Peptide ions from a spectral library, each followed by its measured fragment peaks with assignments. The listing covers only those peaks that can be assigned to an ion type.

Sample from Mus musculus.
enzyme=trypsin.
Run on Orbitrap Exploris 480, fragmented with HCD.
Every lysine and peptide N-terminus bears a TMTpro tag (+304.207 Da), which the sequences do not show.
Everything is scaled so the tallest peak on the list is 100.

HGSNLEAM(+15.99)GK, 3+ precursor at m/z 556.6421
102.056, Intensität 2 E immonium | 110.072, Intensität 5 H immonium | 221.641, Intensität 21 b1^2+ | 241.094, Intensität 3 GSN-18 internal | 243.135, Intensität 4 LE internal
250.152, Intensität 17 b2^2+ | 259.105, Intensität 1 GSN internal | 284.663, Intensität 19 b3-18^2+ | 293.668, Intensität 27 b3^2+ | 305.215, Intensität 22 whole tag
341.684, Intensität 45 b4-18^2+ | 342.176, Intensität 2 b4-17^2+ | 350.690, Intensität 100 b4^2+ | 398.227, Intensität 2 b5-18^2+ | 407.232, Intensität 29 b5^2+
414.280, Intensität 12 a1 | 442.275, Intensität 29 b1 | 451.321, Intensität 25 y1 | 463.241, Intensität 4 b6-17^2+ | 471.754, Intensität 13 b6^2+
498.759, Intensität 4 b7-17^2+ | 499.297, Intensität 14 b2 | 508.344, Intensität 74 y2 | 558.336, Intensität 4 a3 | 568.319, Intensität 2 b3-18
586.330, Intensität 10 b3 | 591.381, Intensität 19 y3-64 | 655.380, Intensität 8 y3 | 662.419, Intensität 30 y4-64 | 672.380, Intensität 4 a4
682.363, Intensität 4 b4-18 | 700.374, Intensität 38 b4 | 726.417, Intensität 11 y4 | 785.463, Intensität 5 a5 | 791.462, Intensität 8 y5-64
813.458, Intensität 8 b5 | 855.461, Intensität 3 y5 | 942.499, Intensität 8 b6 | 951.509, Intensität 2 y6-17 | 1013.542, Intensität 2 b7
Posterior probability: 0.99

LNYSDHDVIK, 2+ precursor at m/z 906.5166
110.072, Intensität 15 H immonium | 253.094, Intensität 9 DH internal | 305.214, Intensität 33 whole tag | 352.163, Intensität 8 HDV internal | 368.121, Intensität 5 DHD internal
390.304, Intensität 25 a1 | 418.299, Intensität 55 b1 | 451.321, Intensität 89 y1 | 455.154, Intensität 10 SDHD internal | 465.247, Intensität 7 HDVI internal
467.190, Intensität 5 DHDV internal | 504.349, Intensität 5 a2 | 532.344, Intensität 40 b2 | 564.406, Intensität 45 y2 | 575.281, Intensität 32 b7^2+
624.816, Intensität 5 b8^2+ | 663.476, Intensität 50 y3 | 667.413, Intensität 20 a3 | 695.408, Intensität 25 b3 | 778.503, Intensität 31 y4
782.440, Intensität 17 b4 | 879.456, Intensität 4 b5-18 | 880.445, Intensität 4 b5-17 | 897.468, Intensität 80 b5 | 898.006, Intensität 4 precursor-17^2+
915.563, Intensität 55 y5 | 1006.533, Intensität 12 a6 | 1030.590, Intensität 10 y6 | 1034.527, Intensität 21 b6 | 1117.620, Intensität 15 y7
1131.543, Intensität 7 b7-18 | 1132.529, Intensität 6 b7-17 | 1149.554, Intensität 100 b7 | 1220.630, Intensität 10 a8 | 1248.623, Intensität 41 b8
1280.685, Intensität 9 y8 | 1333.716, Intensität 6 a9 | 1361.707, Intensität 26 b9 | 1394.729, Intensität 12 y9
Posterior probability: 0.99

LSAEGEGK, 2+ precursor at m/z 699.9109
305.215, Intensität 96 whole tag | 390.304, Intensität 38 a1 | 418.299, Intensität 76 b1 | 451.321, Intensität 100 y1 | 505.332, Intensität 24 b2
508.344, Intensität 32 y2 | 548.375, Intensität 22 a3 | 576.371, Intensität 16 b3 | 687.404, Intensität 8 b4-18 | 690.907, Intensität 22 precursor-18^2+
694.409, Intensität 41 y4 | 705.414, Intensität 25 b4 | 823.454, Intensität 16 y5 | 891.478, Intensität 17 b6 | 894.490, Intensität 13 y6
930.490, Intensität 8 b7-18 | 948.500, Intensität 22 b7 | 963.511, Intensität 9 y7-18 | 981.523, Intensität 51 y7
Posterior probability: 0.99

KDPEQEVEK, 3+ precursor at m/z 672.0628
227.103, Intensität 6 PE internal | 305.214, Intensität 26 whole tag | 355.162, Intensität 5 PEQ internal | 369.263, Intensität 4 b1^2+ | 426.776, Intensität 100 b2^2+
451.321, Intensität 52 y1 | 484.205, Intensität 9 PEQE internal | 539.825, Intensität 13 b4^2+ | 562.355, Intensität 4 y2-18 | 580.365, Intensität 33 y2
583.275, Intensität 5 PEQEV internal | 603.855, Intensität 14 b5^2+ | 666.388, Intensität 5 precursor-17^3+ | 668.377, Intensität 31 b6^2+ | 679.434, Intensität 29 y3
712.317, Intensität 4 PEQEVE internal | 717.910, Intensität 6 b7^2+ | 737.519, Intensität 7 b1 | 782.432, Intensität 6 b8^2+ | 790.467, Intensität 4 y4-18
808.477, Intensität 18 y4 | 852.547, Intensität 33 b2 | 919.509, Intensität 13 y5-17 | 936.536, Intensität 14 y5 | 1047.565, Intensität 5 y6-18
1144.620, Intensität 5 y7-18 | 1162.632, Intensität 69 y7 | 1277.658, Intensität 9 y8 | 1335.746, Intensität 6 b6
Posterior probability: 0.99